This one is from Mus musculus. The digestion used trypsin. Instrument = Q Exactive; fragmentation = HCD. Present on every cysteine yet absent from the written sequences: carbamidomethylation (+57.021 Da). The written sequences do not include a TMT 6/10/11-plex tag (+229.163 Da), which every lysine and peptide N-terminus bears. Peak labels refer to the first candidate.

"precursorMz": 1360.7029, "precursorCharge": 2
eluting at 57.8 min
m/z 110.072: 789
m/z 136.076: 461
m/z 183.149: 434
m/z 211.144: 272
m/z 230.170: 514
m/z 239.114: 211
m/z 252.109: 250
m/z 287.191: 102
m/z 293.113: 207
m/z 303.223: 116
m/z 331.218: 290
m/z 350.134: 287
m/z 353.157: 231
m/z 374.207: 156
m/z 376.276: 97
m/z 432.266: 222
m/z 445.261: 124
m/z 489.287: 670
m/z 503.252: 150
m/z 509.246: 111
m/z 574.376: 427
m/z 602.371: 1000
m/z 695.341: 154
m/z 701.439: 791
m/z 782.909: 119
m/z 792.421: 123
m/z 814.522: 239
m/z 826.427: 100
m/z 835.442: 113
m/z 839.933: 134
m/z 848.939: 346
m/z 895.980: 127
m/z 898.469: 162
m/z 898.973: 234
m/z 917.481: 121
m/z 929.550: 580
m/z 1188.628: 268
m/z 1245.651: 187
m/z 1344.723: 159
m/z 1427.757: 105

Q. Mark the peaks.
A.
* 602.37 = b4
* 701.44 = b5
* 110.07 = imm(H)
* 489.29 = b3
* 929.55 = b7
* 230.17 = cleaved tag
* 136.08 = imm(Y)
* 183.15 = internal-PI-CO
* 574.38 = a4
* 848.94 = b15^2
* 331.22 = b1
* 350.13 = internal-YEG
* 211.14 = internal-PI
* 1188.63 = b10
* 252.11 = internal-HN
* 814.52 = b6
* 898.97 = b16^2 isotope
* 353.16 = internal-THN
* 432.27 = b2
* 239.11 = internal-TH
* 293.11 = internal-YE
* 1245.65 = b11
* 898.47 = b16^2
* 1344.72 = b12
* 374.21 = internal-PIY
* 503.25 = internal-PIYE
* 839.93 = b15-H2O^2
* 782.91 = b14-H2O^2
* 303.22 = a1
* 1427.76 = b13-H2O

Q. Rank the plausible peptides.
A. {"TTGIVLDSGDGVTHNVPIYEGYAL": "very high"}

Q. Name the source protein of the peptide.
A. Actin, alpha skeletal muscle (Acta1, P68134), residues 150 to 173 (not unique: other genes encoding it, 4).

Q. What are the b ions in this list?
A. b1, b2, b3, b4, b5, b6, b7, b10, b11, b12, b15 and b16.

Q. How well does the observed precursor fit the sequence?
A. m/z calculated: 1360.7027. Resulting error: +0.2 ppm.